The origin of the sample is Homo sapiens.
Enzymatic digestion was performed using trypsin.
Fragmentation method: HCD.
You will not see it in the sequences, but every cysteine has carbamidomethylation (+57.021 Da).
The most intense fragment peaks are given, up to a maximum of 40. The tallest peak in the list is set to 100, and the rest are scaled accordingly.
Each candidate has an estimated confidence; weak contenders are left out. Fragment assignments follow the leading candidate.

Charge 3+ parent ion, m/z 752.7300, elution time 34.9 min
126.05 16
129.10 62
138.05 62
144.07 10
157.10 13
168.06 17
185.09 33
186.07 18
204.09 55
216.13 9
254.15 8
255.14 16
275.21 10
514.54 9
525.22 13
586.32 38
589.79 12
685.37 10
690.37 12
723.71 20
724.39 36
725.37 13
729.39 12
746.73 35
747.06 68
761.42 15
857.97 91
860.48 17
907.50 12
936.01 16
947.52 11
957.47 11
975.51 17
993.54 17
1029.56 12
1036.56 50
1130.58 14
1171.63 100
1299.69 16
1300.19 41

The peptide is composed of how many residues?
Residues: 23.

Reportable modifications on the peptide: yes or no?
No, none.

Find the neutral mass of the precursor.
2255.168 Da, obtained as 3 × (m/z − 1.00728).

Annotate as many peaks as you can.
1171.63 = y11, 857.97 = y17^2, 747.06 = precursor-NH3^3, 129.10 = y1-H2O, 1036.56 = y21^2, 586.32 = y11^2, 746.73 = precursor-H2O^3, 185.09 = b2, 723.71 = y22^3, 975.51 = y9, 860.48 = y8, 936.01 = y19^2, 761.42 = y7, 157.10 = a2, 525.22 = b6-NH3, 907.50 = y18^2, 729.39 = y14^2, 690.37 = y6, 957.47 = b11, 275.21 = y2, 685.37 = y13-NH3^2, 216.13 = internal SK

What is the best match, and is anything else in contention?
* SPSNGVGSLASKPVDVASDNVKK	near certain, 99%